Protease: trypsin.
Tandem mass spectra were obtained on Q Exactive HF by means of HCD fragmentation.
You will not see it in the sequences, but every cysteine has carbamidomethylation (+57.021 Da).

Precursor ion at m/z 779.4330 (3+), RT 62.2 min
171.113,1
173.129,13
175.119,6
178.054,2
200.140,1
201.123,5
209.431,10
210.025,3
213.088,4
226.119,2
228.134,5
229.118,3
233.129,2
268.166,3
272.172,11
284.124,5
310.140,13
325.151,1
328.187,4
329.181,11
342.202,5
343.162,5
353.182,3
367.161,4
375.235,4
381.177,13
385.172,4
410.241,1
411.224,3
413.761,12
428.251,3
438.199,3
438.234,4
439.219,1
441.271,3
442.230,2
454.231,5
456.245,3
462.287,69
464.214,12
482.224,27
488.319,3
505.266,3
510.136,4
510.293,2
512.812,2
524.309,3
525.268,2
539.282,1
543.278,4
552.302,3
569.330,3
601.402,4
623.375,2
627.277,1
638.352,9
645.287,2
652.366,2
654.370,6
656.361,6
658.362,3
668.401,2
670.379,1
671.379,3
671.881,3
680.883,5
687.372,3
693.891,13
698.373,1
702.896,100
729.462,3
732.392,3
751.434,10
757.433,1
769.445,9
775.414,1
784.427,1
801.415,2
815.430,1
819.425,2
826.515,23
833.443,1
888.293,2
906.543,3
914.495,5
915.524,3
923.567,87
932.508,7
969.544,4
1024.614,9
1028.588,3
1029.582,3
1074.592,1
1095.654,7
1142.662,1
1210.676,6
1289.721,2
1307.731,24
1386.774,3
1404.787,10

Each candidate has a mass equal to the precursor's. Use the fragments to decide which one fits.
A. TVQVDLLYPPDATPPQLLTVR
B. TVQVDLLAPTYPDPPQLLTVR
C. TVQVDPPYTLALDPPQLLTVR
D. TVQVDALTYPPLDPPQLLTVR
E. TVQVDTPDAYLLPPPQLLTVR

Best fit: A

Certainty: firm, 99%
Fragment ions: 173.129: a2, 175.119: y1, 200.140: int. VQ-28, 201.123: b2, 213.088: int. PD, 226.119: int. PQ, 228.134: int. VQ, 229.118: int. DL, 284.124: int. PDA, 310.140: int. PPD, 328.187: int. VDL, 329.181: b3, 342.202: int. DLL, 343.162: int. QVD, 375.235: y3, 381.177: int. PPDA, 385.172: int. PDAT, 410.241: b4-18, 411.224: b4-17, 413.761: y7^2, 428.251: b4, 441.271: int. VDLL, 442.230: int. VQVD, 456.245: int. QVDL, 462.287: y8^2, 482.224: int. PPDAT, 488.319: y4, 505.266: int. DLLY, 512.812: y9^2, 525.268: b5-18, 543.278: b5, 601.402: y5, 638.352: b6-18, 654.370: y12^2, 656.361: b6, 693.891: y13-18^2, 702.896: y13^2, 729.462: y6, 751.434: b7-18, 769.445: b7, 784.427: y14^2, 826.515: y7, 906.543: y8-17, 914.495: b8-18, 923.567: y8, 932.508: b8, 1024.614: y9, 1095.654: y10, 1210.676: y11, 1289.721: y12-18, 1307.731: y12, 1386.774: y13-18, 1404.787: y13